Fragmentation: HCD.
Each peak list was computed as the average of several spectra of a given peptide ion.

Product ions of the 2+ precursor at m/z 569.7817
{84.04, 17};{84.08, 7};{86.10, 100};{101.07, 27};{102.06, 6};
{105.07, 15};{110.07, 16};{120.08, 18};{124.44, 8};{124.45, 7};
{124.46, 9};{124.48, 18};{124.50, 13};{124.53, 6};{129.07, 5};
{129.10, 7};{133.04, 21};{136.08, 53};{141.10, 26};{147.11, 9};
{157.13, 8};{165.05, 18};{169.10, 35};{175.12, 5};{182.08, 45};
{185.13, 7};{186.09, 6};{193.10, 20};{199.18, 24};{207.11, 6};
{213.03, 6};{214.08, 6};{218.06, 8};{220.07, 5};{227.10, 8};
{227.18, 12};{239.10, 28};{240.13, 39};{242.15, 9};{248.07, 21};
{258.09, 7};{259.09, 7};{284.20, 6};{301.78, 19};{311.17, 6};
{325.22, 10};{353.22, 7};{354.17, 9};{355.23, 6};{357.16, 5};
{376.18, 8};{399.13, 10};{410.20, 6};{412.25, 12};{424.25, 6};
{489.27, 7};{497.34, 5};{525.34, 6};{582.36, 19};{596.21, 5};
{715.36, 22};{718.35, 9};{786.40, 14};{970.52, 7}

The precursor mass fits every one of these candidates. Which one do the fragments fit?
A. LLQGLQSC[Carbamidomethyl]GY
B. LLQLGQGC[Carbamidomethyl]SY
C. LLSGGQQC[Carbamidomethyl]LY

The answer is A. Tally of matched b and y ions: 7 for A, 4 for B and 2 for C.

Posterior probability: 0.99
Ion assignments:
ion	m/z
imm. Q-NH3	84.04
imm. L/I	86.10
imm. Q	101.07
imm. C(cam)	133.04
imm. Y	136.08
y1	182.08
a2	199.18
b2	227.18
y2	239.10
b3	355.23
y3	399.13
b4	412.25
a5	497.34
b5	525.34
y5-H2O	596.21